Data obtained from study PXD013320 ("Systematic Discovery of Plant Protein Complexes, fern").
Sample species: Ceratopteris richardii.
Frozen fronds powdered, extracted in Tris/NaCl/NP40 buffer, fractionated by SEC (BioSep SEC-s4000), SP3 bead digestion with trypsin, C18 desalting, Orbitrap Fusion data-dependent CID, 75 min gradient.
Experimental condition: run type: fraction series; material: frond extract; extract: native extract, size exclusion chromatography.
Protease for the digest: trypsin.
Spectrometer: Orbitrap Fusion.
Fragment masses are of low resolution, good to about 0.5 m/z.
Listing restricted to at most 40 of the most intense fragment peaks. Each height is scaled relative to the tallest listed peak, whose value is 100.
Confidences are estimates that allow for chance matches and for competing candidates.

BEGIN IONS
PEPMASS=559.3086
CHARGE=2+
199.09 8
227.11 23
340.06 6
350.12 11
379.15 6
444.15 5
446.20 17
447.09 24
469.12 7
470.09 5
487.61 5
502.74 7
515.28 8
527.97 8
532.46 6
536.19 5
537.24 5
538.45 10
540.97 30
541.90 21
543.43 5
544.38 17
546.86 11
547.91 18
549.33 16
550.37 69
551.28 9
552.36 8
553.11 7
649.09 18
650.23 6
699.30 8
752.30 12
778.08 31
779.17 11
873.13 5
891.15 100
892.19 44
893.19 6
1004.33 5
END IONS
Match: ILLETENTGK
Estimated confidence: very high, 99%
PTMs: none
Chemical formula: C48H84N12O18
Precursor error: -0.0 ppm
Share of listed intensity explained: 62%
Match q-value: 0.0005
Taxon: Ceratopteris richardii
Neutral mass: 1116.603 Da
Residues whose order the peaks leave open: N7-K10
Fragment annotation: 199.09 -> a(2), 227.11 -> b(2), 340.06 -> b(3), 446.20 -> y(8)++, 469.12 -> b(4), 502.74 -> y(9)++, 547.91 -> y(5), 550.37 -> p-H2O++, 649.09 -> y(6), 650.23 -> y(6) iso1, 699.30 -> b(6), 778.08 -> y(7), 779.17 -> y(7) iso1, 873.13 -> y(8)-H2O, 891.15 -> y(8), 892.19 -> y(8) iso1, 1004.33 -> y(9)